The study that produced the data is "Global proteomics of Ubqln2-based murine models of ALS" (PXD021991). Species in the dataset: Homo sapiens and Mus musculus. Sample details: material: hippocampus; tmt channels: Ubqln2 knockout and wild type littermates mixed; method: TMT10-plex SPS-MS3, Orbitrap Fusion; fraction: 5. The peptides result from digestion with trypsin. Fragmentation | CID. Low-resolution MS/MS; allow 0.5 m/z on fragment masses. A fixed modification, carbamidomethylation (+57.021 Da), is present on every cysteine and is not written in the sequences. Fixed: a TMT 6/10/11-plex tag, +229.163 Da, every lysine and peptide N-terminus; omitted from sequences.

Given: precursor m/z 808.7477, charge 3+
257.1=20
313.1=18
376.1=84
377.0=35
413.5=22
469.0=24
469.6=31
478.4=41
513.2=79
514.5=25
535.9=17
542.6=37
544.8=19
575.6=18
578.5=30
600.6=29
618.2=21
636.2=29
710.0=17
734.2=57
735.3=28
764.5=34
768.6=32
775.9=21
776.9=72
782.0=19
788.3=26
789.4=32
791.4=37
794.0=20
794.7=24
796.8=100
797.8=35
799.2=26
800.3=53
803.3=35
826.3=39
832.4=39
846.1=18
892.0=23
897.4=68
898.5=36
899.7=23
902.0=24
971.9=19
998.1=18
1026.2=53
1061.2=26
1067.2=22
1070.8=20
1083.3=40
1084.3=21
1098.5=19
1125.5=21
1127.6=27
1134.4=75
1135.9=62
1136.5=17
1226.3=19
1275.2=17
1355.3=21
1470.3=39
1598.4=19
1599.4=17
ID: YELVYWAAEDEGQQHK
Confidence: 99%
Elemental formula: C105[13C]8H164N24[15N]2O33
Intensity explained: 35%
Bond coverage: 10 of 15
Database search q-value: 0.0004
Taxon: Mus musculus
Precursor neutral mass: 2423.221 Da
Order taken from the database: Y1-V4, G12-Q14
Peak assignments: 376.1 (y1), 513.2 (y2), 897.4 (b5), 734.2 (b4), 800.3 (b11²⁺), 478.4 (y6²⁺), 1083.3 (b6), 826.3 (y5), 898.5 (b5 M+1), 764.5 (y11²⁺), 636.2 (y9²⁺), 600.6 (y8²⁺), 413.5 (y5²⁺), 1084.3 (b6 M+1), 257.1 (y2²⁺), 1598.4 (b11), 846.1 (y12²⁺), 1136.5 (b7-H2O), 535.9 (y7²⁺), 1599.4 (b11 M+1)